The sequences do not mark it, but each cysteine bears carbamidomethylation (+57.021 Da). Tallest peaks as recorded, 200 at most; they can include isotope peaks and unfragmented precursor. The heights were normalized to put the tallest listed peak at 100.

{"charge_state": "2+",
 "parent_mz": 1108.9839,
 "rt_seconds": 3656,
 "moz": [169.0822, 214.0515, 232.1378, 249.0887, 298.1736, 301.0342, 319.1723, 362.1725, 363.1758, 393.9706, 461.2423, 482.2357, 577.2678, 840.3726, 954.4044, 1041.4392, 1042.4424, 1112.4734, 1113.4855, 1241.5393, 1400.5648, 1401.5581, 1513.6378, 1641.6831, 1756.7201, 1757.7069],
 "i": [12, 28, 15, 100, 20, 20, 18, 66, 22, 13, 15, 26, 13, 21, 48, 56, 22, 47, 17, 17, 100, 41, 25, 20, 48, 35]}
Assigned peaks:
- y2 +GR, 232.1378
- y3 +S, 319.1723
- y4 +Y, 482.2357
- y7 +PCT, 840.3726
- y9 +GG, 954.4044
- y10 +S, 1041.4392
- y11 +A, 1112.4734
- y13 +CQ, 1400.5648
- y14 +I, 1513.6378
- y15 +Q, 1641.6831
- y16 +D, 1756.7201
- b2 +TM[Oxidation], 249.0887
- b3 +L, 362.1725
- b4 +V, 461.2423
- b3-CH4SO, 298.1736
- b3 M+1, 363.1758
- y10 M+1, 1042.4424
- y11 M+1, 1113.4855
- y13 M+1, 1401.5581
Match: TM[Oxidation]LVDQICQASGGPCTYSGR - 0.99
Monoisotopic mass: 2215.9660 Da | Intensity explained: 84% | Bonds covered: 13 of 19 | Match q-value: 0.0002 | Species: Nitrospira moscoviensis | Order not shown by the fragments: T1-M2, C8-Q9, P14-T16, G19-R20

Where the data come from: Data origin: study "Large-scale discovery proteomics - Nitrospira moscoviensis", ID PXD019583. The sample was obtained from Nitrospira moscoviensis. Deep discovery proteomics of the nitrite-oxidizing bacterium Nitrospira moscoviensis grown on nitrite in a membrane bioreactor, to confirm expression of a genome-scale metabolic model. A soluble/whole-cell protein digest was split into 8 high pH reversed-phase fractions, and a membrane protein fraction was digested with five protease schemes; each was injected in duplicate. The sample: run type: fraction series; strain: M-1; genome: NZ_CP011801.1; material: cells; medium: NOB mineral salts medium with nitrite; setting: membrane bioreactor, steady state; extract: soluble protein fraction, high pH reversed-phase fractionated; fraction: high pH fraction 5. enzyme=trypsin. What were the spectra measured on? Q Exactive.